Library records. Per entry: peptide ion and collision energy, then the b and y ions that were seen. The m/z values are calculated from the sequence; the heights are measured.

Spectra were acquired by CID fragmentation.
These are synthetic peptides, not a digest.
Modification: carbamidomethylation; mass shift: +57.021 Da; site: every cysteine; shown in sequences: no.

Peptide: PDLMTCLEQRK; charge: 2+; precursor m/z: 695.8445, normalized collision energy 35
213.087 8 b2
303.214 8 y2
326.171 18 b3
417.219 1 y6^2
431.272 18 y3
457.212 4 b4
467.742 5 y7^2
533.263 7 y8^2
558.259 4 b5
560.315 11 y4
589.805 100 y9^2
622.792 14 b10^2
647.318 16 y10^2
673.399 16 y5
718.290 2 b6
831.374 3 b7
833.430 22 y6
934.477 46 y7
960.417 7 b8
1065.518 19 y8
1088.475 5 b9
1178.602 6 y9
1244.576 5 b10
1293.629 2 y10

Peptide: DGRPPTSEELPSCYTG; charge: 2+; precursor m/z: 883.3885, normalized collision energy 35
329.157 4 b3
340.150 1 y3
426.210 8 b4
500.181 2 y4
541.759 1 b10^2
587.213 4 y5
590.286 1 b11^2
624.310 1 b6
684.266 84 y6
711.342 3 b7
713.817 3 b13^2
795.349 29 b14^2
797.350 14 y7
825.875 5 y15^2
840.385 5 b8
845.872 45 b15^2
926.392 2 y8
969.427 13 b9
1055.435 2 y9
1082.511 100 b10
1142.467 1 y10
1179.564 3 b11
1266.596 3 b12
1426.627 4 b13
1437.620 7 y13

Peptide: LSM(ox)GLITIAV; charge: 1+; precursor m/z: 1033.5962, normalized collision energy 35
405.180 3 b4
518.264 16 b5
631.348 31 b6
686.445 7 y7
732.396 26 b7
833.480 59 y8
845.480 100 b8
916.517 59 b9

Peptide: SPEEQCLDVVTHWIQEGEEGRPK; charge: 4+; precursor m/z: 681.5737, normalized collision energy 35
229.148 3 y4^2
239.129 1 y6^3
244.166 6 y2
258.136 4 y7^3
293.669 4 y5^2
314.135 12 b3
358.190 4 y6^2
381.532 1 y10^3
386.701 18 y7^2
400.267 4 y3
443.177 15 b4
451.222 9 y8^2
457.288 29 y4
489.244 10 y12^3
515.252 9 y9^2
522.927 16 y13^3
555.950 19 y14^3
571.236 26 b5
586.331 41 y5
588.972 91 y15^3
627.315 28 y16^3
664.833 71 y11^2
665.009 53 y17^3
698.314 9 b12^2
715.373 21 y6
718.353 53 y18^3
731.266 18 b6
733.363 50 y12^2
761.039 32 y19^3
772.395 31 y7
783.887 43 y13^2
791.354 21 b13^2
804.053 47 y20^3
827.376 16 b21^3
833.421 54 y14^2
844.351 13 b7
847.896 100 b14^2
859.727 4 b22^3
879.419 12 y22^3
882.955 44 y15^2
901.437 24 y8
911.925 22 b15^2
940.469 60 y16^2
959.378 50 b8
976.446 10 b16^2
997.010 15 y17^2
1004.957 4 b17^2
1029.496 9 y9
1058.446 13 b9
1069.478 6 b18^2
1077.026 15 y18^2
1134.000 1 b19^2
1141.055 1 y19^2
1142.580 3 y10
1157.514 1 b10
1205.576 1 y20^2

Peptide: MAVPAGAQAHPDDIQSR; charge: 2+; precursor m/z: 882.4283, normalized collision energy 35
302.153 2 b3
390.210 2 y3
467.732 1 b10^2
503.294 17 y4
598.302 2 b7
618.321 12 y5
619.300 6 y11^2
647.810 7 y12^2
683.329 2 y13^2
726.360 2 b8
731.855 100 y14^2
781.390 23 y15^2
797.397 9 b9
816.908 2 y16^2
830.400 72 y7
934.456 33 b10
967.459 28 y8
1038.496 15 y9
1146.536 5 b12
1166.555 7 y10
1237.592 3 y11
1261.563 12 b13
1294.613 5 y12
1365.651 3 y13
1374.647 2 b14
1462.703 12 y14
1502.706 2 b15
1589.738 1 b16

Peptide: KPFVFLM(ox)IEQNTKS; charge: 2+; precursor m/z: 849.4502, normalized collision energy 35
335.193 11 y3
373.223 17 b3
449.235 17 y4
472.292 56 b4
577.294 33 y5
619.360 56 b5
625.336 6 b10^2
663.342 11 y11^2
682.358 44 b11^2
706.337 39 y6
732.444 100 b6
785.403 61 y13^2
796.929 94 b13^2
819.421 50 y7
879.480 22 b7
966.456 39 y8
992.564 50 b8
1079.540 39 y9
1121.606 78 b9
1226.609 67 y10
1249.665 50 b10
1325.677 28 y11
1363.708 44 b11
1464.755 67 b12
1472.745 39 y12
1569.798 17 y13

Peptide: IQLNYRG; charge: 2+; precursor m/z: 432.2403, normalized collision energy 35
232.140 1 y2
242.150 44 b2
355.234 10 b3
375.698 9 y6^2
395.204 10 y3
469.277 1 b4
509.247 18 y4
622.331 100 y5
750.389 5 y6

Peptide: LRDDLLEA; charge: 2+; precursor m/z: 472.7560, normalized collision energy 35
219.098 8 y2
332.182 2 y3
363.711 7 b6^2
428.232 100 b7^2
445.266 2 y4
613.330 7 b5
726.414 37 b6
855.457 7 b7

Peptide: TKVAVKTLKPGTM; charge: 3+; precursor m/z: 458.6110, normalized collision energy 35
150.058 5 y1
230.150 17 b2
314.213 6 b6^2
323.683 5 y6^2
329.218 8 b3
374.207 17 y7^2
400.255 8 b4
405.180 17 y4
421.279 11 b8^2
438.255 16 y8^2
485.326 3 b9^2
487.789 3 y9^2
499.324 30 b5
523.307 22 y10^2
533.275 25 y5
533.853 8 b10^2
562.364 5 b11^2
572.842 100 y11^2
612.887 11 b12^2
627.419 39 b6
636.889 11 y12^2
646.359 30 y6
747.407 28 y7
875.502 2 y8

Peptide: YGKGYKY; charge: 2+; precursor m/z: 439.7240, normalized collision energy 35
182.081 69 y1
203.608 1 b4^2
221.092 14 b2
310.176 15 y2
329.682 47 y5^2
349.187 76 b3
358.192 71 y6^2
406.208 12 b4
473.239 7 y3
530.261 65 y4
569.272 61 b5
658.356 26 y5
697.367 100 b6
715.377 75 y6

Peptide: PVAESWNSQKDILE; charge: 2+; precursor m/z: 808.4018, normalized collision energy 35
261.145 6 y2
268.166 3 b3
397.208 9 b4
484.240 4 b5
489.255 1 y4
564.278 2 b10^2
617.350 7 y5
621.791 100 b11^2
670.320 15 b6
678.333 73 b12^2
710.341 3 y12^2
734.875 32 b13^2
745.409 3 y6
759.875 4 y13^2
784.362 8 b7
832.441 6 y7
871.394 4 b8
946.484 8 y8
999.453 12 b9
1127.548 6 b10
1132.563 5 y9
1219.595 7 y10
1242.575 10 b11
1348.638 2 y11
1355.659 28 b12
1419.675 6 y12
1468.743 1 b13